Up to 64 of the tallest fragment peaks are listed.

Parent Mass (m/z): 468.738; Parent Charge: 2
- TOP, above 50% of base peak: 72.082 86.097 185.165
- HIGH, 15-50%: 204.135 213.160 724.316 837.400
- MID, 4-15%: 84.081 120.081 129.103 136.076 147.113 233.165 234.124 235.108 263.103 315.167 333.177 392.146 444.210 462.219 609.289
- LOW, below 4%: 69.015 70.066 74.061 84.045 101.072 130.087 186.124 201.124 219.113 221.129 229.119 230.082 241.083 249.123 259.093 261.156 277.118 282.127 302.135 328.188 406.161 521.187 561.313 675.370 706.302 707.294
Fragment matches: y1 at 147.11, y2 at 204.14, y3 at 333.18, y4 at 462.22, y5 at 609.29, y6 at 724.32, y7 at 837.40, b2 at 213.16, b3 at 328.19, y1-H2O at 129.10, y1-NH3 at 130.09, y2-H2O at 186.12, y3-H2O at 315.17, y4-H2O at 444.21, y6-H2O at 706.30, y6-NH3 at 707.29, a2 at 185.17, internal LD-CO at 201.12, internal LD at 229.12, internal DF-CO at 235.11, internal EE-H2O at 241.08, internal FE-CO at 249.12, internal EE at 259.09, internal DF at 263.10, internal FE at 277.12, internal DFE at 392.15, internal FEE at 406.16, internal DFEE at 521.19, imm. V at 72.08, imm. E-H2O at 84.05, imm. K-NH3 at 84.08, imm. L/I at 86.10, imm. F at 120.08
Putative peptide: VLDFEEGK
Chance of being right: 99%
Share of listed intensity explained: 92% | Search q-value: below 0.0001 | Organism: Photorhabdus laumondii | Precursor neutral mass: 935.461 Da | Stretches of unproven order: none

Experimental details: Sampled organism(s): Photorhabdus laumondii. Cell pellets lysed in deoxycholate buffer, reduced with TCEP, alkylated with chloroacetamide, trypsin digested, desalted on C18 spin columns; nanoLC C18 30 min gradient on Q Exactive Plus, label-free quantification. Digested with trypsin.